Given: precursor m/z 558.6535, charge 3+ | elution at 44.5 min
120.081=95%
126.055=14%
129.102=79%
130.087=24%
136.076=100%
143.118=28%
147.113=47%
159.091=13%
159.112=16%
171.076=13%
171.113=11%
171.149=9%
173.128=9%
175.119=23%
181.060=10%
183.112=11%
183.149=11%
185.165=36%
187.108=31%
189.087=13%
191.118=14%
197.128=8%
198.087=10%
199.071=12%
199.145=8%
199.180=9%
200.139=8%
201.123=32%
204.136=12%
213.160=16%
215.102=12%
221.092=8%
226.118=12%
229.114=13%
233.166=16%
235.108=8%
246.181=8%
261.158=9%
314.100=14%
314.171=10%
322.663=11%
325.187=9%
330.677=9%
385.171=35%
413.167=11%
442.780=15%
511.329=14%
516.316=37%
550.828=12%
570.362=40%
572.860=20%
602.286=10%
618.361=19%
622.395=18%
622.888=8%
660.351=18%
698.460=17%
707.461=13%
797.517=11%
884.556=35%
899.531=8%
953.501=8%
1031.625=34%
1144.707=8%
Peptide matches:
1. ESDVVIFSVKPQVVK [almost certain]
PTMs: none; Molecular formula: C77H128N18O23; Mass error: -0.8 ppm; Share of listed intensity explained: 45%; Backbone bonds with an ion: 10 of 14; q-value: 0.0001
Peak assignments:
- 147.113: y1 +K
- 246.181: y2 +V
- 173.128: y3²⁺ +V
- 570.362: y5 +PQ
- 698.460: y6 +K
- 797.517: y7 +V
- 884.556: y8 +S
- 442.780: y8²⁺
- 1031.625: y9 +F
- 516.316: y9²⁺
- 1144.707: y10 +I
- 572.860: y10²⁺
- 622.395: y11²⁺ +V
- 129.102: y1-H2O
- 130.087: y1-NH3
- 199.071: b2-H2O
- 314.100: b3-H2O
- 413.167: b4-H2O
- 189.087: a2
- 314.171: internal DVV
- 325.187: internal PQV
- 120.081: imm(F)

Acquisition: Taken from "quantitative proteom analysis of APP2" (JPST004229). Species of origin: Arabidopsis thaliana. Cleavage enzyme: trypsin. Measured on Orbitrap Exploris 480 (HCD).